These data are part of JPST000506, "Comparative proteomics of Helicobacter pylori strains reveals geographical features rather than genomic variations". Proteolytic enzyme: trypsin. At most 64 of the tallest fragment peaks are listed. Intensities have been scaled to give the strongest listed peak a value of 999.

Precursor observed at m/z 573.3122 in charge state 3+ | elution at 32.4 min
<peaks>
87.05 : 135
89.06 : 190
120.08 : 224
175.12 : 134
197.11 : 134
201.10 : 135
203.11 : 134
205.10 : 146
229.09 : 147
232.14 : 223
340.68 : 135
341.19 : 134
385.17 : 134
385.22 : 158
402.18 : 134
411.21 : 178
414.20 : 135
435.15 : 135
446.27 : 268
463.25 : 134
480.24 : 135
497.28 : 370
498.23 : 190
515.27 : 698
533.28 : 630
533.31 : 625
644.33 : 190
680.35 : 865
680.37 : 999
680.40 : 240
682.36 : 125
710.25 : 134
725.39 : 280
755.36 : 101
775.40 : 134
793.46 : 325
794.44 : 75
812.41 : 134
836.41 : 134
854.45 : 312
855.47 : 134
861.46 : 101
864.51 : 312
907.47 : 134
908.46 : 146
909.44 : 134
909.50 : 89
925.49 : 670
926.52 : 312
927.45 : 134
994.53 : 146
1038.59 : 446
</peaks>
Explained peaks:
  175.12 y1
  232.14 y2
  385.17 b3-NH3
  446.27 y4
  463.25 b8(2+)
  497.28 y9(2+)
  533.31 y5
  680.37 y6
  793.46 y7
  854.45 b7
  907.47 b8-H2O
  908.46 b8-NH3
  925.49 b8
  1038.59 b9
Peptide: [Carbamidomethyl]-DTKLPLEALFSTLGR, long shot, 20%; alternatively DTK[Carbamidomethyl]LPLEALFSTLGR, long shot, 20%; alternatively DTKLPLE[Carbamidomethyl]ALFSTLGR, long shot, 10%; alternatively D[Carbamidomethyl]TKLPLEALFSTLGR, long shot, 10%
The site of the modification is ambiguous.